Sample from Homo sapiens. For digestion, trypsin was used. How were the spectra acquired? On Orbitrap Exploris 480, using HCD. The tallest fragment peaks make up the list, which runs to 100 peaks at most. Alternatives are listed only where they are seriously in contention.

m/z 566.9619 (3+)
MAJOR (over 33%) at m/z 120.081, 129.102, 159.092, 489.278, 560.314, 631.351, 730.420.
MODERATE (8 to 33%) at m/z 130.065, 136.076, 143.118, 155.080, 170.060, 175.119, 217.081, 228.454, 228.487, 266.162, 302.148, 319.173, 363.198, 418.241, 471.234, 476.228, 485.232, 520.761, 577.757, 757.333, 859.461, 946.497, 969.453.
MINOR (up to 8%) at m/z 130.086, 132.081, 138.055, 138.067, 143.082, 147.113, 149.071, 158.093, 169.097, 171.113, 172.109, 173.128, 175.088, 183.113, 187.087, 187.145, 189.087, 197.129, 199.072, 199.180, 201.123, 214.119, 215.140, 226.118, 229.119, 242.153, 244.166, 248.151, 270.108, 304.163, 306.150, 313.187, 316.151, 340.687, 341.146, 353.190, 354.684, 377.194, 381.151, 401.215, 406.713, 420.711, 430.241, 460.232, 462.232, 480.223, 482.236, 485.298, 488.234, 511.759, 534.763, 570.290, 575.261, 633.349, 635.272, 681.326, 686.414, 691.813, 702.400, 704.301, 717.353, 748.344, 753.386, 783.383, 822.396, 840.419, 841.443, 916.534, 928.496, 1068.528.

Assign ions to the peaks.
175.12,y1+ +R
319.17,y3+ +GS
418.24,y4+ +V
489.28,y5+ +A
560.31,y6+ +A
631.35,y7+ +A
730.42,y8+ +V
859.46,y9+ +E
430.24,y9++
946.50,y10+ +S
717.35,y14++
266.16,b2+ +HK
753.39,b6+
377.19,b6++
840.42,b7+ +S
420.71,b7++
969.45,b8+ +E
485.23,b8++
1068.53,b9+ +V
534.76,b9++
570.29,b10++ +A
158.09,y1-NH3+
302.15,y3-NH3+
401.22,y4-NH3+
841.44,y9-H2O+
928.50,y10-H2O+
248.15,b2-H2O+
822.40,b7-H2O+
476.23,b8-H2O++
143.08,internal AA
143.12,internal VA-CO
155.08,internal PG
171.11,internal VA
189.09,internal SE-CO
199.07,internal SE-H2O
201.12,internal EV-CO
214.12,internal AAA
217.08,internal SE
229.12,internal EV
313.19,internal VAAA
316.15,internal SEV
575.26,internal PGFWS
704.30,internal PGFWSE
120.08,Imm-F
159.09,Imm-W

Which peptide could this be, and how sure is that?
HKPGFWSEVAAAVGSR
Conf.: 99%

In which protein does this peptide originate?
Mis18-binding protein 1 (MIS18BP1, Q6P0N0), residues 898 to 913.

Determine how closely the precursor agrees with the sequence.
The error is 0.0 ppm relative to the theoretical m/z of 566.9619.

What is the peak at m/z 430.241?
m/z 430.241 corresponds to y9++, i.e. the last 9 residues (EVAAAVGSR), charge 2+.